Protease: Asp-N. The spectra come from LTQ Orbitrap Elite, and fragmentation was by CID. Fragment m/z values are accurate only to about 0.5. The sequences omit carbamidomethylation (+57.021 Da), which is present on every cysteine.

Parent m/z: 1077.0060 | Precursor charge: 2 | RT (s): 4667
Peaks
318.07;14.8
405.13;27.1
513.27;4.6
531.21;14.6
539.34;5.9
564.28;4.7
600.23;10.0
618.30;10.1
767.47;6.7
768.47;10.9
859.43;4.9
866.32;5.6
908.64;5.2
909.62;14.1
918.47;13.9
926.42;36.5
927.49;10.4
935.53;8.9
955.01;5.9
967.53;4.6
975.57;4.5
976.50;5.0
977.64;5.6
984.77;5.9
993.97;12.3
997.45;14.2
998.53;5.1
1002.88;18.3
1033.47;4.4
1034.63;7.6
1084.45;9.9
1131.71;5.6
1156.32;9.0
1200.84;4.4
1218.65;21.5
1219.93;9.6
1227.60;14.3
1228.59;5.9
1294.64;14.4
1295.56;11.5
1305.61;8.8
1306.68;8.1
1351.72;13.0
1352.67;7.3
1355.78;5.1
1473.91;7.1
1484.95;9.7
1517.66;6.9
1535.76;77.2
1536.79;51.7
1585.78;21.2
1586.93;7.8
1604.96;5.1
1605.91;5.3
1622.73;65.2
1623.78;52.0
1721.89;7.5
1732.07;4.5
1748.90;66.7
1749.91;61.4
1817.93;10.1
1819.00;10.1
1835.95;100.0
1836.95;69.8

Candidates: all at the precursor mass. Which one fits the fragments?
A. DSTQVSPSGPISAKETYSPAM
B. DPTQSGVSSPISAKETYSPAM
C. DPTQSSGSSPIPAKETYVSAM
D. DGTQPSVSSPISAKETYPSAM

A, i.e. DSTQVSPSGPISAKETYSPAM. b and y ion matches: 24 for A, 16 for B, 2 for C and 13 for D.

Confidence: very strong
Ions assigned:
318.07 → y3
405.13 → y4
513.27 → b5-H2O
531.21 → b5
600.23 → b6-H2O
618.30 → b6
768.47 → y15 2+
859.43 → b9
918.47 → b18 2+
926.42 → y8
927.49 → y8 M+1
997.45 → y9
998.53 → y9 M+1
1084.45 → y10
1227.60 → b13
1228.59 → b13 M+1
1294.64 → y12
1295.56 → y12 M+1
1351.72 → y13
1352.67 → y13 M+1
1355.78 → b14
1517.66 → y15-H2O
1535.76 → y15
1536.79 → y15 M+1
1585.78 → b16
1586.93 → b16 M+1
1622.73 → y16
1623.78 → y16 M+1
1721.89 → y17
1748.90 → b17
1749.91 → b17 M+1
1817.93 → b18-H2O
1819.00 → b18-H2O M+1
1835.95 → b18
1836.95 → b18 M+1